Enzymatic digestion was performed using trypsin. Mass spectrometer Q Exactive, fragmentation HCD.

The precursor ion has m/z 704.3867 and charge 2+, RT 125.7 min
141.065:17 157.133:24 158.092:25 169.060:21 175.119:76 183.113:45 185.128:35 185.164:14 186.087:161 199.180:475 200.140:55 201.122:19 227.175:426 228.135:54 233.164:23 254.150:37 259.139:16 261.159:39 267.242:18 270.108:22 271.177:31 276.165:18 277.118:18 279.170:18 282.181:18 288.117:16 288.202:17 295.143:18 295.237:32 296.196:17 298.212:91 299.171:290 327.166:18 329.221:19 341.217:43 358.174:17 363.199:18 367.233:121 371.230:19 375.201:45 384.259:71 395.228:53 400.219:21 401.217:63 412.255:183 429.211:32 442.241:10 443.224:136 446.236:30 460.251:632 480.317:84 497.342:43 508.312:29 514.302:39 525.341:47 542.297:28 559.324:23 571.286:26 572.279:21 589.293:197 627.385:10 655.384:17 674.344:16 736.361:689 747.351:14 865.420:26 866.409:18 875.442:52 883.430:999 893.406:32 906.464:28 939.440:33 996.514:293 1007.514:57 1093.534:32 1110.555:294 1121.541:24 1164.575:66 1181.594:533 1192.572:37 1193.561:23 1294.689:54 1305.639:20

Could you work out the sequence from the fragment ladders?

Precursor at m/z 704.3867 and 2+, hence neutral mass 1406.759 Da.

y ions, from the C-terminus, starting at water plus a proton (19.018):
y1 175.119: +156.101 = R
y2 276.165: +101.046 = T
y3 363.199: +87.034 = S
y4 460.251: +97.052 = P
y5 589.293: +129.042 = E
y6 736.361: +147.068 = F
y7 883.430: +147.069 = F
y8 996.514: +113.084 = L/I
y9 1110.555: +114.041 = N
y10 1181.594: +71.039 = A
y11 1294.689: +113.095 = L/I
From: last y ion; to: whole peptide (MH+); difference: 113.08 = L/I

Here is the b series, read from the N-terminus and starting from a proton (1.007):
b2 227.175: +226.168 = a gap consistent with L/I + L/I
b3 298.212: +71.037 = A
b4 412.255: +114.043 = N
b5 525.341: +113.086 = L/I

ILANLFFEPSTR, calculated mass 1406.756 Da, is the peptide that was matched. The masses do not tell L from I, so that choice is not read from the ladders.

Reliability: confident, 99%
Peak identities:
y1 +R	175.119
y2 +T	276.165
y3 +S	363.199
y4 +P	460.251
y5 +E	589.293
y6 +F	736.361
y7 +F	883.430
y8 +L	996.514
y9 +N	1110.555
y10 +A	1181.594
y11 +L	1294.689
b2 +IL	227.175
b3 +A	298.212
b4 +N	412.255
b5 +L	525.341
y1-NH3	158.092
y2-NH3	259.139
y4-H2O	442.241
y4-NH3	443.224
y5-H2O	571.286
y7-H2O	865.420
y7-NH3	866.409
y9-NH3	1093.534
y10-NH3	1164.575
b4-NH3	395.228
b5-NH3	508.312
b6-NH3	655.384
a2	199.180
a4	384.259
a5	497.342
int. LA-CO	157.133
int. LA	185.128
int. AN	186.087
int. NL-CO	200.140
int. NL	228.135
int. LF-CO	233.164
int. LF	261.159
int. FE	277.118
int. FF	295.143
int. LAN	299.171
int. NLF	375.201
int. ANLF	446.236